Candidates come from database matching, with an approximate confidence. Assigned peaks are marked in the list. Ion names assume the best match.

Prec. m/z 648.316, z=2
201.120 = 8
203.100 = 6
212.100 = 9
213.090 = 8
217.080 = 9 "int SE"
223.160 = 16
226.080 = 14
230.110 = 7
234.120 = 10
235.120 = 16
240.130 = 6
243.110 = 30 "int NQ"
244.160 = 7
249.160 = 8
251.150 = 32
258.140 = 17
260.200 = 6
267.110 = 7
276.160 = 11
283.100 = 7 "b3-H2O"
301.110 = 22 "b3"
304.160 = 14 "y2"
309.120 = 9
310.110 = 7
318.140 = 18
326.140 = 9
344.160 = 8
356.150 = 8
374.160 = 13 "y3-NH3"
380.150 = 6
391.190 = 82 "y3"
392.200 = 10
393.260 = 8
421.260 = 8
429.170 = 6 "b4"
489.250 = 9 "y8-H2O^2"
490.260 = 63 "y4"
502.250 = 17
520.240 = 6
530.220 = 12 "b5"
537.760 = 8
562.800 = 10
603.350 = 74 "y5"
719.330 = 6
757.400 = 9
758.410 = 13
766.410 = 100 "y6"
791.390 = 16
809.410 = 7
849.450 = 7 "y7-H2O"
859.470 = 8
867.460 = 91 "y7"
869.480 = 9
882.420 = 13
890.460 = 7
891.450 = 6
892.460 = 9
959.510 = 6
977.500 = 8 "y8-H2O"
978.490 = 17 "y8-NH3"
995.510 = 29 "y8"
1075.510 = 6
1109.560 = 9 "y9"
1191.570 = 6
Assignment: DANQTYLVSER [near certain, 99%]
Modified residues: none
Formula: C54H86N16O21
Calculated monoisotopic mass: 1294.6153 Da
Backbone bonds with an ion: 8 of 10
Specificity: one end was not made by the enzyme

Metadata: Sample species: Rattus norvegicus. The enzyme used for digestion was trypsin. Mass spectrometer used: Q Exactive HF-X.